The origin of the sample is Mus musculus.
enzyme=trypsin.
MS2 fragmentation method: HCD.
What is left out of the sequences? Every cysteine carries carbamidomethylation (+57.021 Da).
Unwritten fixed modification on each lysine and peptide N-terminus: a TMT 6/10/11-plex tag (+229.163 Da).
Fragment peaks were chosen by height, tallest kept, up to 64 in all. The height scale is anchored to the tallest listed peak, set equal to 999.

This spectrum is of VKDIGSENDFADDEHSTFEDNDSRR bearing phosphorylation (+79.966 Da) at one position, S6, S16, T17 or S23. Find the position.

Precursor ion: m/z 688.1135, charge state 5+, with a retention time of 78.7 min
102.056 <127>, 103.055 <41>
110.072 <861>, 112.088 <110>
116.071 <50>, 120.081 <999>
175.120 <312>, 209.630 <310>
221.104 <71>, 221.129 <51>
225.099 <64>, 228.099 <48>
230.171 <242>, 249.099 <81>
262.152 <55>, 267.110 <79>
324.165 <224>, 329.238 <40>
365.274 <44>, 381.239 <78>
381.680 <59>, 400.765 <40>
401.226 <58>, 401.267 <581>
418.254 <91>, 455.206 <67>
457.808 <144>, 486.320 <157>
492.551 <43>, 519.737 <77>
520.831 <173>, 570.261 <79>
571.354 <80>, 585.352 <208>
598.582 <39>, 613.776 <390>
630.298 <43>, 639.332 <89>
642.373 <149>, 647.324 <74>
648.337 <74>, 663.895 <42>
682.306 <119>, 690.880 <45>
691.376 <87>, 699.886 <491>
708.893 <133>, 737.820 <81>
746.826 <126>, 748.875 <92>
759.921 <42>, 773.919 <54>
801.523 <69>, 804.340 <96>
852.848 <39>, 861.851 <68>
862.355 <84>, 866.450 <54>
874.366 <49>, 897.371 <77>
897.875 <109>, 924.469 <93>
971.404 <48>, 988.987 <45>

Localization to S6 is in line with y10(2+) at 613.776, y11(2+) at 682.306 and y12(2+) at 746.826; localization to S16 is not. The site that agrees with y10(2+) at 613.776, y11(2+) at 682.306 and y12(2+) at 746.826 is S6 and not T17. Ion(s) y3(2+) at 209.630, y5(2+) at 324.165 and y10(2+) at 613.776: match for S6, no match for S23. The modification sits at S6, so the peptide is VKDIGS[Phospho]ENDFADDEHSTFEDNDSRR.

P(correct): 99%
Fragment ions:
  102.06 immonium E
  110.07 immonium H
  112.09 immonium R-NH3
  120.08 immonium F
  175.12 y1
  209.63 y3(2+)
  225.10 int HS
  230.17 tag ion
  249.10 int EH-H2O
  267.11 int EH
  324.17 y5(2+)
  329.24 b1
  381.68 y6(2+)
  401.23 y3-NH3
  401.27 b3(2+)
  418.25 y3
  455.21 y11(3+)
  457.81 b4(2+)
  486.32 b5(2+)
  519.74 y8(2+)
  520.83 b6-H3PO4(2+)
  570.26 y9(2+)
  585.35 b7-H3PO4(2+)
  598.58 y15(3+)
  613.78 y10(2+)
  630.30 y5-NH3
  642.37 b8-H3PO4(2+)
  647.32 y5
  682.31 y11(2+)
  699.89 b9-H3PO4(2+)
  737.82 y12-H2O(2+)
  746.83 y12(2+)
  748.88 b9(2+)
  801.52 b3
  804.34 y13(2+)
  852.85 y14-H2O(2+)
  861.85 y14(2+)
  862.36 y14(2+)+i
  866.45 b12-H3PO4(2+)
  874.37 y7-NH3
  897.37 y15(2+)
  897.88 y15(2+)+i